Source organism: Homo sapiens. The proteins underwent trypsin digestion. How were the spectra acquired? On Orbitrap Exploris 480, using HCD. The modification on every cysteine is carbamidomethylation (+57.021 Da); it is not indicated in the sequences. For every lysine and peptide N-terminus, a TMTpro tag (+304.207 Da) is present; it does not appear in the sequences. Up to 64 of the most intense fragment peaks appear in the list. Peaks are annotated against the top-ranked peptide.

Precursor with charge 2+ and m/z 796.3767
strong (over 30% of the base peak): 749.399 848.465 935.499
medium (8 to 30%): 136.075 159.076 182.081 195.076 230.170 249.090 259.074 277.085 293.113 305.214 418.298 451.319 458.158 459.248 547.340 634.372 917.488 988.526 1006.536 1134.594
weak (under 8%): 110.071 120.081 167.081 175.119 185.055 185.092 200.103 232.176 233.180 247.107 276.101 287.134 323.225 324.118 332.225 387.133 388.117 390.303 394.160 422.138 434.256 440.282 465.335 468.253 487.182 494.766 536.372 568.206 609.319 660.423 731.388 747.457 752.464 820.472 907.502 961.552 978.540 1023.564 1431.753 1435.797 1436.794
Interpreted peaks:
m/z 182.081: y1
m/z 458.158: y3
m/z 418.298: b1
m/z 547.340: b2
m/z 634.372: b3
m/z 749.399: b4
m/z 848.465: b5
m/z 935.499: b6
m/z 1006.536: b7
m/z 1134.594: b8
m/z 293.113: y2-H2O
m/z 394.160: y3-CH4SO
m/z 568.206: y4-H2O
m/z 731.388: b4-H2O
m/z 917.488: b6-H2O
m/z 988.526: b7-H2O
m/z 390.303: a1
m/z 820.472: a5
m/z 907.502: a6
m/z 978.540: a7
m/z 159.076: SA internal
m/z 200.103: AQ internal
m/z 249.090: M[+15.9949]E-CO internal
m/z 259.074: M[+15.9949]E-H2O internal
m/z 276.101: QM[+15.9949] internal
m/z 277.085: M[+15.9949]E internal
m/z 287.134: SAQ internal
m/z 136.075: imm(Y)
m/z 305.214: cleaved tag
Likeliest peptide: LESDVSAQM[+15.9949]EY
Conf.: 99%
Modified residues: oxidation on M9
Calculated monoisotopic mass: 1590.7408 Da
Precursor mass error: -1.2 ppm
Share of listed intensity explained: 69%
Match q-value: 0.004
Protein match: Fibrinogen beta chain (FGB, P02675)
Neutral mass: 1590.739 Da
Order not shown by the fragments: M9-E10